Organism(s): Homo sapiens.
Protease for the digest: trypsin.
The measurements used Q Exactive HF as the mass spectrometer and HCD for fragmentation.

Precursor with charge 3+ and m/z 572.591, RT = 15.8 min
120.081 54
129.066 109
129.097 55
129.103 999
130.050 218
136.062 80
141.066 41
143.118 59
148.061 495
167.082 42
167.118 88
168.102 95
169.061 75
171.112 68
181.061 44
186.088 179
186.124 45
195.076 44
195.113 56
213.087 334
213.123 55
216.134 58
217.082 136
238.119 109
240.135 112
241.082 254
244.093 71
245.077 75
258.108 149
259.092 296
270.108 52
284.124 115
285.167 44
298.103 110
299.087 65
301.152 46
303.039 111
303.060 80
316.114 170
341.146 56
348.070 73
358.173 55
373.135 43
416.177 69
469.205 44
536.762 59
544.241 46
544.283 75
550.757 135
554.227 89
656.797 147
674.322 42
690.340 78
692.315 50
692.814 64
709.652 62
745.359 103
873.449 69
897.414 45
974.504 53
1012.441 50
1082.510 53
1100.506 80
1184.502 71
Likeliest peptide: KGDDQSRQGGAPDAGQE - 0.99
PTMs: none
Calculated monoisotopic mass: 1714.7507 Da
Matched intensity: 37%
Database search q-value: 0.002
Stretches of unproven order: K1-G2, S6-A11, P12-D13, G15-Q16
Marked peaks:
| m/z | ion |
|---|---|
| 130.05 | y1-H2O+ |
| 148.06 | y1+ |
| 186.09 | int(GGA) |
| 186.12 | b2+ |
| 244.09 | int(DAG) |
| 258.11 | y2-H2O+ |
| 259.09 | y2-NH3+ |
| 284.12 | b3-NH3+ |
| 301.15 | b3+ |
| 316.11 | y3-NH3+ |
| 341.15 | int(GAPD) |
| 416.18 | b4+ |
| 469.21 | int(PDAGQ) |
| 544.24 | b5+ |
| 550.76 | b11++ |
| 656.80 | b13++ |
| 692.32 | b14++ |
| 692.81 | b14++ isotope |
| 897.41 | b8-H2O+ |
| 1012.44 | b10-NH3+ |
| 1100.51 | b11+ |